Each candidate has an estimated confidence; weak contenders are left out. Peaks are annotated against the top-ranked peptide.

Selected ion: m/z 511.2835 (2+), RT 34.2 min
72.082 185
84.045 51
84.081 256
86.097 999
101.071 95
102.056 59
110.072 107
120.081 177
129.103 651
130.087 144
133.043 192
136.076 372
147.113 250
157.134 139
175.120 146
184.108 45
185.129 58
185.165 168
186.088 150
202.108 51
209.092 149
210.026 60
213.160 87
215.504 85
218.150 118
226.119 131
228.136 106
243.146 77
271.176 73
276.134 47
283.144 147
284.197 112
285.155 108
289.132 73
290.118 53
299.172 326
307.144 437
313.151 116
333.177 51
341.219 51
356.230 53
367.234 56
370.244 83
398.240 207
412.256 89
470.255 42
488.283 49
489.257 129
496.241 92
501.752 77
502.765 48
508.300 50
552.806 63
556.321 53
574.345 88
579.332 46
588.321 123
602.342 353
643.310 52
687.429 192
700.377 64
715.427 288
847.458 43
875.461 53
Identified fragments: 147.11 (y1); 307.14 (y2); 489.26 (b4); 602.34 (b5); 715.43 (b6); 875.46 (b7); 129.10 (y1-H2O); 130.09 (y1-NH3); 289.13 (y2-H2O); 290.12 (y2-NH3); 574.35 (a5); 687.43 (a6); 847.46 (a7); 299.17 (internal ANL); 341.22 (internal NLI); 412.26 (internal ANLI); 84.08 (immonium K-NH3); 86.10 (immonium L/I); 120.08 (immonium F); 133.04 (immonium C(cam))
Peptide: RFANLIC[Carbamidomethyl]K (very high)
Modified residues: carbamidomethylation on C7 | Explained intensity: 53% | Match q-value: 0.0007 | Species: Ectocarpus siliculosus | Measured neutral mass: 1020.552 Da

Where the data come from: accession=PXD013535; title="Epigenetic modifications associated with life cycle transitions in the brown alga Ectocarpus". Sample source (organism): Ectocarpus siliculosus. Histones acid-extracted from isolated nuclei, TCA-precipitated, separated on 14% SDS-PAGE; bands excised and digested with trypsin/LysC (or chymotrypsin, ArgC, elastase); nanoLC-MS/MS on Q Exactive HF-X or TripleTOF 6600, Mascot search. Conditions of this sample: strain: Ec32; material: histones from isolated nuclei; extract: acid-extracted histones, SDS-PAGE gel band, protease digest. Proteins were digested with trypsin. Note that the data were acquired on Q Exactive HF-X with HCD fragmentation.